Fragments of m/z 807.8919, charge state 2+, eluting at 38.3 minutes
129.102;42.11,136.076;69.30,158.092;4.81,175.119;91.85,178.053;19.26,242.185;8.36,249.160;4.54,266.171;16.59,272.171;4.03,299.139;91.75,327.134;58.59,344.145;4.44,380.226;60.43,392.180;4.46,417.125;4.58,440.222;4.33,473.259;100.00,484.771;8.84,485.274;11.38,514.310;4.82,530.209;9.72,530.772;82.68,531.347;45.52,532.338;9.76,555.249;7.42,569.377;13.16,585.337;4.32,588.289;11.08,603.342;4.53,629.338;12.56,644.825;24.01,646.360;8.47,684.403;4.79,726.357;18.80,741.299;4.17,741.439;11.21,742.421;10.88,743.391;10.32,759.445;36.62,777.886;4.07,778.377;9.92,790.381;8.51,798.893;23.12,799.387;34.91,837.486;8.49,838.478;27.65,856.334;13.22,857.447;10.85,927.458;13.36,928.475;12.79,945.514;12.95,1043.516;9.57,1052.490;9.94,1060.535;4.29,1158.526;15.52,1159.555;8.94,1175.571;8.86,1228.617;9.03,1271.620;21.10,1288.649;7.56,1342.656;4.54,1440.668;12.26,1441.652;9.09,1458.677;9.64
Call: YYLDDADIDTVRR, probability 99%
PTMs: none
Molecular formula: C70H107N19O25
Calculated mass: 1613.7686 Da
Error: +0.4 ppm
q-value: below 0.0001
Source protein: Multifunctional fusion protein (glyQS, Q0RP65)
Measured neutral mass: 1613.769 Da
Order not shown by the fragments: D9-R12
Assignments:
129.102;42.11 (n/a),136.076;69.30 (imm. Y),158.092;4.81 (y(1)-NH3),175.119;91.85 (y(1)),178.053;19.26 (n/a),242.185;8.36 (n/a),249.160;4.54 (n/a),266.171;16.59 (n/a),272.171;4.03 (n/a),299.139;91.75 (a(2)),327.134;58.59 (b(2)),344.145;4.44 (int LDD),380.226;60.43 (y(6)^2),392.180;4.46 (int YLD),417.125;4.58 (int DDAD),440.222;4.33 (b(3)),473.259;100.00 (y(8)^2),484.771;8.84 (n/a),485.274;11.38 (n/a),514.310;4.82 (y(4)-NH3),530.209;9.72 (n/a),530.772;82.68 (y(9)^2),531.347;45.52 (n/a),532.338;9.76 (n/a),555.249;7.42 (b(4)),569.377;13.16 (n/a),585.337;4.32 (n/a),588.289;11.08 (y(10)^2),603.342;4.53 (n/a),629.338;12.56 (y(5)-NH3),644.825;24.01 (y(11)^2),646.360;8.47 (y(5)),684.403;4.79 (n/a),726.357;18.80 (y(12)^2),741.299;4.17 (b(6)),741.439;11.21 (y(6)-H2O),742.421;10.88 (y(6)-NH3),743.391;10.32 (n/a),759.445;36.62 (y(6)),777.886;4.07 (n/a),778.377;9.92 (n/a),790.381;8.51 (n/a),798.893;23.12 (prec-H2O^2),799.387;34.91 (prec-NH3^2),837.486;8.49 (n/a),838.478;27.65 (n/a),856.334;13.22 (b(7)),857.447;10.85 (y(7)-NH3),927.458;13.36 (n/a),928.475;12.79 (y(8)-NH3),945.514;12.95 (y(8)),1043.516;9.57 (y(9)-NH3),1052.490;9.94 (n/a),1060.535;4.29 (y(9)),1158.526;15.52 (y(10)-NH3),1159.555;8.94 (n/a),1175.571;8.86 (y(10)),1228.617;9.03 (n/a),1271.620;21.10 (y(11)-NH3),1288.649;7.56 (y(11)),1342.656;4.54 (n/a),1440.668;12.26 (b(12)),1441.652;9.09 (n/a),1458.677;9.64 (n/a)

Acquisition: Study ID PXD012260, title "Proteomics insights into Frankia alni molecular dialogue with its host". The sample was prepared from Frankia alni ACN14a. Recorded for this sample: strain: ACN14a. The protease used was trypsin. Instrument for these spectra: Q Exactive.